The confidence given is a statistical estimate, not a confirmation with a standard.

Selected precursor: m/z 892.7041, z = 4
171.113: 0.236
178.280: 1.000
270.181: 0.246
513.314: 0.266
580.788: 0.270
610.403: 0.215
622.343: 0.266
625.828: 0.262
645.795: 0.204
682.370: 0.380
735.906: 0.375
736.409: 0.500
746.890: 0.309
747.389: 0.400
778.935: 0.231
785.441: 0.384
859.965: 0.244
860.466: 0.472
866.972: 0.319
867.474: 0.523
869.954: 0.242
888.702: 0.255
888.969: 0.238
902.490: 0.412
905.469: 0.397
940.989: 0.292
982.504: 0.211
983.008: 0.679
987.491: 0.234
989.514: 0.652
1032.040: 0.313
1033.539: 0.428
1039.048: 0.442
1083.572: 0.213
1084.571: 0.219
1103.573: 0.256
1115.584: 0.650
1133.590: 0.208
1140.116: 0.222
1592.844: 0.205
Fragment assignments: 1033.539 [y19++]
Suggested sequence: NMITGAAQM[Oxidation]DGAILVVSAADGPM[Oxidation]PQTREHILLSK
Certainty: 30%
Alternative assignments: NM[Oxidation]ITGAAQMDGAILVVSAADGPM[Oxidation]PQTREHILLSK - 30%; anything else - 40%
These differ only in where the modification sits.

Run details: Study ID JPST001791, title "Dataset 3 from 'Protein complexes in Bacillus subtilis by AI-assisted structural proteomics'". The sample was obtained from Bacillus subtilis subsp. subtilis str. 168. Recorded for this sample: strain: 168; material: cells, soluble proteome; treatment: in-cell crosslinking with DSSO; extract: crosslinked peptides enriched by cation exchange and size exclusion chromatography. The digesting enzyme was trypsin. Acquisition instrument: Orbitrap Fusion Lumos.